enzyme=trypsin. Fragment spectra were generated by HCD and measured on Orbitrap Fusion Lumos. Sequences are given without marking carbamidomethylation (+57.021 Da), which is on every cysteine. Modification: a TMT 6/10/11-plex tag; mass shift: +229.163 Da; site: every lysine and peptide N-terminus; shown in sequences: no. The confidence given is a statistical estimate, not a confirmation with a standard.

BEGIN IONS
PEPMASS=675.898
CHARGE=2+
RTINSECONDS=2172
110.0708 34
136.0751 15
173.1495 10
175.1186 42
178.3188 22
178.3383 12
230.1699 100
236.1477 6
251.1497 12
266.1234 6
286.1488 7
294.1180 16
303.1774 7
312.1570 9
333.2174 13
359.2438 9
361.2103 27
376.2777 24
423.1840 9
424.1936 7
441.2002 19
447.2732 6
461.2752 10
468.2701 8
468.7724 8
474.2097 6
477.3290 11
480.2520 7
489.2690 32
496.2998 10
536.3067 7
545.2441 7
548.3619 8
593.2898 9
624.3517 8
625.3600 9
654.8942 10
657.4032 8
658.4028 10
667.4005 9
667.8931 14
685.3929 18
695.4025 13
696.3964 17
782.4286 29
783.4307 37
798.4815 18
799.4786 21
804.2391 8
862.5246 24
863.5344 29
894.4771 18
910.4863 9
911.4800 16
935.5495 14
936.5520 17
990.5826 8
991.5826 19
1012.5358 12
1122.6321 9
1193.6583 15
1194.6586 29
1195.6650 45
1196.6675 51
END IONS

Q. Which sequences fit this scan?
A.
- MQPVIHLQR: 99%

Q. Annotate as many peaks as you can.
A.
175.1186: y1
303.1774: y2
862.5246: y7
990.5826: y8
361.2103: b1
489.2690: b2
685.3929: b4
798.4815: b5
468.2701: b6²⁺
286.1488: y2-NH3
333.2174: a1
461.2752: a2
447.2732: int(PVIH)
110.0708: Imm-H
230.1699: tag ion
468.7724: b6²⁺+i

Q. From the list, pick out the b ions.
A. b1, b2, b4, b5 and b6.

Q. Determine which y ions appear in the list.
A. y1, y2, y7 and y8.

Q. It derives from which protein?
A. Kinetochore-associated protein NSL1 homolog (NSL1, Q96IY1), residues 207 to 215.

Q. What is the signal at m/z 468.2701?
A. That peak, m/z 468.2701, is b6²⁺: the first 6 residues (MQPVIH), charge 2+.